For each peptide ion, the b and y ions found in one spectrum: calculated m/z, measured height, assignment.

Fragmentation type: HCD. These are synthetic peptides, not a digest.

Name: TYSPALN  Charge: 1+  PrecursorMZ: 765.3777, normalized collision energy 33
> [133.061,14] y1
> [246.145,47] y2
> [265.118,21] b2
> [317.182,9] y3
> [352.150,17] b3
> [414.235,100] y4
> [449.203,4] b4
> [501.267,25] y5
> [520.240,15] b5
> [633.324,6] b6

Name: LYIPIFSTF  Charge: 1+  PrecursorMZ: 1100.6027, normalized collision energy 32
> [166.086,7] y1
> [267.134,49] y2
> [277.155,100] b2
> [354.166,11] y3
> [390.239,13] b3
> [487.292,29] b4
> [501.234,18] y4
> [614.318,3] y5
> [711.371,58] y6
> [824.455,7] y7

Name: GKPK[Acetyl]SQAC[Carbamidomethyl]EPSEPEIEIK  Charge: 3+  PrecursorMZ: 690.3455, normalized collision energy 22
> [147.113,3] y1
> [186.124,17] b2
> [260.197,5] y2
> [364.713,7] y6 2+
> [370.208,2] b7 2+
> [389.239,4] y3
> [450.224,9] b8 2+
> [453.282,4] b4
> [502.324,2] y4
> [514.745,38] b9 2+
> [521.277,100] y9 2+
> [540.314,1] b5
> [563.271,5] b10 2+
> [585.798,4] y10 2+
> [606.788,5] b11 2+
> [665.813,5] y11 2+
> [668.373,3] b6
> [671.309,16] b12 2+
> [701.332,2] y12 2+
> [728.419,36] y6
> [739.410,8] b7
> [784.357,1] b14 2+
> [808.877,2] y14 2+
> [840.898,2] b15 2+
> [857.461,6] y7
> [899.440,10] b8
> [905.420,3] b16 2+
> [942.456,12] y16 2+
> [944.494,9] y8
> [961.962,1] b17 2+
> [1028.483,45] b9
> [1041.546,72] y9
> [1170.589,6] y10
> [1330.620,1] y11
> [1341.610,2] b12